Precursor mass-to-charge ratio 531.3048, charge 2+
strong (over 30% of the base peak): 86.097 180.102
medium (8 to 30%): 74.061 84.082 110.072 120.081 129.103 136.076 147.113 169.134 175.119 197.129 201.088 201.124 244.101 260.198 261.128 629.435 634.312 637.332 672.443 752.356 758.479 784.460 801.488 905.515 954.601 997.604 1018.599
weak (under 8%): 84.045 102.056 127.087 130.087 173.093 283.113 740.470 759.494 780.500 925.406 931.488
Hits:
1. LM(+15.99)EGAK(+43.01)LLK - 0.85
Precursor error: -0.0 ppm | Precursor neutral mass: 1060.595 Da | Order taken from the database: L1-M2, G4-L7
Matched peaks: imm. E-H2O = 84.045, imm. K-NH3 = 84.082, imm. L/I = 86.097, imm. E = 102.056, y1-H2O = 129.103, y1-NH3 = 130.087, y1 = 147.113, b2-CH4SO = 197.129, y2 = 260.198, b2 = 261.128, y6 = 672.443, y7-NH3 = 784.460, y7 = 801.488, y8-NH3 = 931.488

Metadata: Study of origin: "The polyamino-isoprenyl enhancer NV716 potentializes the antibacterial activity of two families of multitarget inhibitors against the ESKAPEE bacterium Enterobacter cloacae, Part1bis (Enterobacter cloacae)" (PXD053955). Species: Enterobacter cloacae. Recorded for this sample: strain: ATCC 23355; material: cell lysate; extract: streptavidin enrichment of click-labelled proteins. Digestion: trypsin. Data were collected on Q Exactive Plus. Charge deconvolution was applied to those fragments whose charge was readable.